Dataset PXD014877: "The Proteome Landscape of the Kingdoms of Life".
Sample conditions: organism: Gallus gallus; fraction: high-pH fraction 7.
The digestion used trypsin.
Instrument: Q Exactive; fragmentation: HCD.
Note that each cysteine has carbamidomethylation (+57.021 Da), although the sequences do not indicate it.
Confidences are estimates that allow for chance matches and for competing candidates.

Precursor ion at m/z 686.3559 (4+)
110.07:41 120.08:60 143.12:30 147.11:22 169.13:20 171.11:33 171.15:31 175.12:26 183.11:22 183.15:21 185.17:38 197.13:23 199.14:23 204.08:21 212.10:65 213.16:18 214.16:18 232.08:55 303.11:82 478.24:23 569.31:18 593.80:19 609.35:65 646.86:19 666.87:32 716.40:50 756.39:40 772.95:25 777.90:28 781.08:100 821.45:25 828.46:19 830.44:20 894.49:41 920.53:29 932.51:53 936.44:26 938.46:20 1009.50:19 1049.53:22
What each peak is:
175.12	y1 +R
936.44	y7
1049.53	y8 +L
593.80	y9²⁺ +H
777.90	y13²⁺
932.51	y16²⁺ +PVL
781.08	y21³⁺
232.08	b2 +AC
303.11	b3 +A
204.08	a2
478.24	int(PVGSH)
110.07	immonium H
120.08	immonium F
Assignment: ACAVPVGSHPVLPTGIHLQEDFLER
Assignment confidence: 0.90
Other contenders: none close
Chemical formula: C122H192N34O36S
Theoretical neutral mass: 2741.3959 Da
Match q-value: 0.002
Peptide ends: one end was not made by the enzyme
Residues the ladder does not order: A1-C2, P5-H9, P10-L12, P13-I16, Q19-E24